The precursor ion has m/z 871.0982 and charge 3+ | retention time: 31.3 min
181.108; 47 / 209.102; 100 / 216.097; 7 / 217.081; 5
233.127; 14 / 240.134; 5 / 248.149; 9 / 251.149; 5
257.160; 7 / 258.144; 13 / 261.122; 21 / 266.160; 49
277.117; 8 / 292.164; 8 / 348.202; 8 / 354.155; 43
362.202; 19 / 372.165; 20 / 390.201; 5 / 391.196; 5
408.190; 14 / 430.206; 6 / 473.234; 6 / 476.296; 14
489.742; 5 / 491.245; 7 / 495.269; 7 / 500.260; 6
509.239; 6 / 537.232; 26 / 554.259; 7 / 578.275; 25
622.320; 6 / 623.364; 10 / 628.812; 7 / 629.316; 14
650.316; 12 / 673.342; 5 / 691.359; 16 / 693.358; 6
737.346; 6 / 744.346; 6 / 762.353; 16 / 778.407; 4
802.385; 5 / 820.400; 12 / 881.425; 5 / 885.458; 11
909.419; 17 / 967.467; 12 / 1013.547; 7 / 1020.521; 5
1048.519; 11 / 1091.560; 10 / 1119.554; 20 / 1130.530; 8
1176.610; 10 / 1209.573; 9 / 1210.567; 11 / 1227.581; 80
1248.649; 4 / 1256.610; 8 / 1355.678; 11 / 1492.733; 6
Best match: HAYKFDFPIHKPYFELSESQK 0.99
Elemental formula: C125H175N29O33
Explained intensity: 88%
Organism: Flavobacterium johnsoniae
Neutral mass: 2610.273 Da
Stretches of unproven order: H1-A2, F5-D6, P8-I9, S19-K21
Annotated peaks: 181.108 = a2, 209.102 = b2, 216.097 = int. SQ, 217.081 = int. SE, 233.127 = int. PY-CO, 251.149 = int. IH, 257.160 = y2-H2O, 258.144 = y2-NH3, 261.122 = int. PY, 266.160 = int. HK, 277.117 = int. FE, 292.164 = int. YK, 348.202 = int. PIH, 354.155 = b3-H2O, 362.202 = y3, 372.165 = b3, 390.201 = int. FEL, 391.196 = int. KFD, 408.190 = int. PYF, 473.234 = y4-H2O, 476.296 = int. PIHK, 491.245 = y4, 495.269 = int. FPIH, 500.260 = b4, 537.232 = int. PYFE, 554.259 = int. YKFD, 578.275 = y5, 628.812 = b10++, 629.316 = b5-H2O, 650.316 = int. PYFEL, 673.342 = y6-H2O, 691.359 = y6, 737.346 = int. PYFELS, 744.346 = b6-H2O, 762.353 = b6, 802.385 = y7-H2O, 820.400 = y7, 881.425 = a7, 909.419 = b7, 967.467 = y8, 1091.560 = a9, 1119.554 = b9, 1130.530 = y9, 1209.573 = y10-H2O, 1210.567 = y10-NH3, 1227.581 = y10, 1256.610 = b10, 1355.678 = y11, 1492.733 = y12

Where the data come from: The sample derives from Flavobacterium johnsoniae UW101. The proteins had been digested by trypsin. Mass spectrometer: Orbitrap Fusion Lumos.